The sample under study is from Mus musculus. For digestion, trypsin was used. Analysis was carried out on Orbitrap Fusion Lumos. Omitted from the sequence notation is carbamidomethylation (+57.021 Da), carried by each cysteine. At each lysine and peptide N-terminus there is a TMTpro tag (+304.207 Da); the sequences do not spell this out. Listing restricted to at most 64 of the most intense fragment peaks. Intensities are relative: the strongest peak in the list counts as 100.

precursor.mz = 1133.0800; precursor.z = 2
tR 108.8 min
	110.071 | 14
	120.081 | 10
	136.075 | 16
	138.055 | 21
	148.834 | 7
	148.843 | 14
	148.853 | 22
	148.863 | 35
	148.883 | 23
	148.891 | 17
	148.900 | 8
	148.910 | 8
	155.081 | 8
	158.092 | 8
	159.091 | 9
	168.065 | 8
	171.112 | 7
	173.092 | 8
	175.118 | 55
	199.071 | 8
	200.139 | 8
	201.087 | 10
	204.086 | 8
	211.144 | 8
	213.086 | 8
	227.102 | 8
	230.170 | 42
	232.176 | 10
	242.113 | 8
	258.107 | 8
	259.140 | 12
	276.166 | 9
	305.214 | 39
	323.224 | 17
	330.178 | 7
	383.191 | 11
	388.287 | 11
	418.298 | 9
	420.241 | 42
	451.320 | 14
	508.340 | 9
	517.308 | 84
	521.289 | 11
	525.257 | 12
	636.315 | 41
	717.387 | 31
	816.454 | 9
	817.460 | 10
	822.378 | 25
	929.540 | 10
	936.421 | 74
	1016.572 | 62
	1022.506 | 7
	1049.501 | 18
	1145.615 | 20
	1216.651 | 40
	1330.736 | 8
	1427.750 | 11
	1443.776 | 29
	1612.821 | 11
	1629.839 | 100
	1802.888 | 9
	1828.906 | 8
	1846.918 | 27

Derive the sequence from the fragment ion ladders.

Converting the precursor at m/z 1133.0800 (2+) to neutral mass gives 2264.145 Da.

y series, C-terminal end first, starting from the mass of water plus a proton (19.018):
y1 175.118: +156.100 = R
y2 276.166: +101.048 = T
y 517.308: +241.142 = a mass that would fit L/I + Q
y 717.387: +200.079 = a mass that would fit A + E
y 816.454: +99.067 = V
y 929.540: +113.086 = L/I
y 1016.572: +87.032 = S
y 1145.615: +129.043 = E
y 1216.651: +71.036 = A
y 1443.776: +227.125 = a mass that would fit A + R, or L/I + N, or Q + V
y 1629.839: +186.063 = a mass that would fit W, or A + D, or E + G
Spacing between the final y ion and MH+: 635.31 = residues left unassigned

For the b series, read from the N-terminus and start from a proton (1.007):
b1 420.241: +419.234 = D with the terminal +304.21
b2 521.289: +101.048 = T
b3 636.315: +115.026 = perhaps D
b 822.378: +186.063 = a mass that would fit W, or A + D, or E + G
b 936.421: +114.043 = N
b 1049.501: +113.080 = L/I

Combined: DT[115.026][186.063]NLAESLV[200.079][241.142]TR. These steps give only the mass of each gap. Read L as L or I.

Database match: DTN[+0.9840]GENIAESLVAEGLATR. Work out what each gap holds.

115.026: N[+0.9840], 115.027 by calculation
186.063: GE, 186.064 by calculation
200.079: AE, 200.080 by calculation
241.142: GLA, 241.143 by calculation
Total: 2264.146 Da calculated, 2264.145 Da from the precursor.

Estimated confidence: almost certain
Annotation:
175.12  y1+
276.17  y2+
517.31  y5+
717.39  y7+
816.45  y8+
929.54  y9+
1016.57  y10+
1145.62  y11+
1216.65  y12+
1443.78  y14+
1629.84  y16+
420.24  b1+
521.29  b2+
636.32  b3+
822.38  b5+
936.42  b6+
1049.50  b7+
158.09  y1-NH3+
259.14  y2-NH3+
330.18  y3-NH3+
1612.82  y16-NH3+
155.08  internal-AT-H2O
171.11  internal-VA
173.09  internal-AT
201.09  internal-AE
258.11  internal-AEG
305.21  intact tag